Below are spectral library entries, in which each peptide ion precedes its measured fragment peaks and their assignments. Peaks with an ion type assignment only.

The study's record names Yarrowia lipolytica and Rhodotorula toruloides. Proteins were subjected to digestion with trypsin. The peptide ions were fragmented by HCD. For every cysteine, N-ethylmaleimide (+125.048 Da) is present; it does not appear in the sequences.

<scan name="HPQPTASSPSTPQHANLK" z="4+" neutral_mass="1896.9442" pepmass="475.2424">
<moz>110.070 129.101 147.112 185.091 226.117 235.117 272.136 281.142 307.655 345.166 351.170 363.176 364.863 404.226 445.275 445.744 454.750 498.266 543.266 546.793 561.277 581.302 582.334 590.308 614.304 632.314 633.823 669.342 701.334 719.344 788.368 807.446 908.492 995.528</moz>
<int>0.16 0.09 0.08 0.09 0.14 0.19 0.23 0.14 0.10 0.26 0.10 0.30 0.40 0.25 0.10 0.14 0.18 0.09 0.20 1.00 0.12 0.07 0.16 0.16 0.11 0.17 0.08 0.07 0.24 0.11 0.07 0.57 0.09 0.12</int>
<label>"immonium H" "y1-H2O" "y1" "internal-SP" "internal-PQ" "b2" "b5-H2O(2+)" "b5(2+)" "b6-H2O(2+)" "b3-H2O" "b7-H2O(2+)" "b3" "y10(3+)" "y7(2+)" "y4" "y8-H2O(2+)" "y8(2+)" "y9(2+)" "b5-H2O" "y10(2+)" "b5" "y11-H2O(2+)" "y5" "y11(2+)" "b6-H2O" "b6" "y12(2+)" "y13(2+)" "b7-H2O" "b7" "b8-H2O" "y7" "y8" "y9"</label>
</scan>
Match confidence: 99%

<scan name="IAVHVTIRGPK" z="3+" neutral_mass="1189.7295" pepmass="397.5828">
<moz>110.070 157.132 185.127 303.186 308.171 336.207 359.888 385.746 445.271 445.764 454.276 503.811 539.329 570.372 654.390 671.419 753.459 770.487 907.546</moz>
<int>0.26 0.15 0.14 0.12 0.22 0.15 0.09 0.08 0.10 0.05 1.00 0.35 0.86 0.06 0.05 0.61 0.05 0.60 0.09</int>
<label>"immonium H" "a2" "b2" "y8(3+)" "internal-AVH" "y9(3+)" "y10(3+)" "y7(2+)" "y8-H2O(2+)" "y8-NH3(2+)" "y8(2+)" "y9(2+)" "y10(2+)" "y5" "y6-NH3" "y6" "y7-NH3" "y7" "y8"</label>
</scan>
Match confidence: 99%

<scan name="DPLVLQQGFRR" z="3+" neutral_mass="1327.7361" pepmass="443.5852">
<moz>175.118 183.148 185.091 185.164 211.143 213.086 213.159 242.148 308.160 326.170 332.186 387.703 396.216 405.242 425.237 452.758 493.781 502.292 518.281 550.325 558.835 607.361 646.341 774.401 887.480</moz>
<int>0.06 0.06 0.20 0.06 0.04 0.11 0.03 0.02 0.02 0.12 0.02 0.04 0.11 0.19 0.02 0.66 0.02 1.00 0.03 0.02 0.79 0.05 0.04 0.04 0.02</int>
<label>"y1" "internal-PL-CO" "a2" "internal-LV-CO" "internal-PL" "b2" "internal-LV" "internal-LQ" "b3-H2O" "b3" "y5(2+)" "y6-NH3(2+)" "y6(2+)" "y10(3+)" "b4" "y7(2+)" "y8-NH3(2+)" "y8(2+)" "y4-NH3" "y9-NH3(2+)" "y9(2+)" "y10(2+)" "y5-NH3" "y6-NH3" "y7-NH3"</label>
</scan>
Match confidence: 99%

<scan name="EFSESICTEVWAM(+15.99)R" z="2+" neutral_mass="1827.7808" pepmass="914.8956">
<moz>120.080 199.070 217.080 249.122 277.117 286.103 304.112 346.138 393.189 475.182 515.273 562.212 579.267 678.340 743.382 807.382 844.426 908.428 1072.484 1136.484 1185.573 1249.565 1272.601 1336.600 1465.650 1488.672 1552.682</moz>
<int>0.13 0.09 0.18 0.36 0.14 0.11 0.13 0.30 0.23 0.11 0.13 0.12 0.35 0.19 0.11 0.19 0.14 0.40 0.53 1.00 0.12 0.40 0.24 0.46 0.12 0.12 0.19</int>
<label>"immonium F" "internal-SE-H2O" "internal-SE" "a2" "b2" "internal-SES-H2O" "internal-SES" "b3-H2O" "y3" "b4-H2O" "y4-CH4SO" "b5-H2O" "y4" "y5" "y6-CH4SO" "y6" "y7-CH4SO" "y7" "y8-CH4SO" "y8" "y9-CH4SO" "y9" "y10-CH4SO" "y10" "y11" "y12-CH4SO" "y12"</label>
</scan>
Match confidence: 99%

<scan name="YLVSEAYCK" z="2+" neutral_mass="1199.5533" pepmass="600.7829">
<moz>129.102 136.075 147.112 249.160 277.155 375.171 413.185 538.236 609.277 738.316 825.355 924.425 1037.516</moz>
<int>0.09 0.67 0.07 0.89 0.47 0.08 0.13 0.09 0.10 0.08 0.64 1.00 0.11</int>
<label>"y1-H2O" "immonium Y" "y1" "a2" "b2" "y2" "y6(2+)" "y3" "y4" "y5" "y6" "y7" "y8"</label>
</scan>
Match confidence: 99%